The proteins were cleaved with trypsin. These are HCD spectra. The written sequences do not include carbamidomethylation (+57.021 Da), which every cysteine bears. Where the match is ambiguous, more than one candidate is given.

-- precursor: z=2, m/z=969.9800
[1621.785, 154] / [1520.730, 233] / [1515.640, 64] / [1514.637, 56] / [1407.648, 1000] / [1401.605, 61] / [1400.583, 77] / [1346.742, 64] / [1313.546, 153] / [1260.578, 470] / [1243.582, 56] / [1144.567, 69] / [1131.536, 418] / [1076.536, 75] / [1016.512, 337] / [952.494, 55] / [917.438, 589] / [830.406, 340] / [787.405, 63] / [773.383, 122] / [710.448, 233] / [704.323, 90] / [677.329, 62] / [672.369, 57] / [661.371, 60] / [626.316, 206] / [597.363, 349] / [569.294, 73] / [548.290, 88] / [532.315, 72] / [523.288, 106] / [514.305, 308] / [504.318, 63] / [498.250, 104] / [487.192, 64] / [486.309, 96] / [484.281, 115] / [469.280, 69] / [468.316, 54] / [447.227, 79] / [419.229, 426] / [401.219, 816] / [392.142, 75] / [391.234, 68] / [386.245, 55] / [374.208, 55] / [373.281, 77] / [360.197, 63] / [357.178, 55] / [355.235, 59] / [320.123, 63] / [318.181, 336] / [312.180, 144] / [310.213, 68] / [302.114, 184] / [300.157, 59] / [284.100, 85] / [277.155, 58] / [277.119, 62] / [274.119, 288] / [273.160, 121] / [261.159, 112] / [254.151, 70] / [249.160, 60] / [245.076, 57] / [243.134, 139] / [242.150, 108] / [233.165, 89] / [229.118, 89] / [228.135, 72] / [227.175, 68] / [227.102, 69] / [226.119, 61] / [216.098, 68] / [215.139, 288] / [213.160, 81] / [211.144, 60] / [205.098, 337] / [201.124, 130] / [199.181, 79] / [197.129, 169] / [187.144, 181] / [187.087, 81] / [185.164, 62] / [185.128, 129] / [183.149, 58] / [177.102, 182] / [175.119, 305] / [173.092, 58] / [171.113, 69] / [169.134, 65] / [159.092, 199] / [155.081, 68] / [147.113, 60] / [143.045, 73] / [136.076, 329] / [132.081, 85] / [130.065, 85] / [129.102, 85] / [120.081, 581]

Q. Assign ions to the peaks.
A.
120.081: immonium F
159.092: immonium W
175.119: y1
177.102: a2
187.087: b2-H2O
187.144: int(LT-CO)
197.129: int(LT-H2O)
205.098: b2
215.139: int(LT)
233.165: int(FL-CO)
245.076: int(ED)
261.159: int(FL)
277.119: int(FE)
312.180: y2
318.181: b3
391.234: a4
401.219: b4-H2O
419.229: b4
504.318: a5
514.305: b5-H2O
532.315: b5
569.294: y4
626.316: y5
661.371: b6-H2O
704.323: y12 2+
773.383: y6
830.406: y7
917.438: y8
1016.512: y9
1131.536: y10
1260.578: y11
1407.648: y12
1520.730: y13
1621.785: y14

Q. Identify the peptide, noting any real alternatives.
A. GFLTIFEDVSGFGAWHR
ID confidence: 99%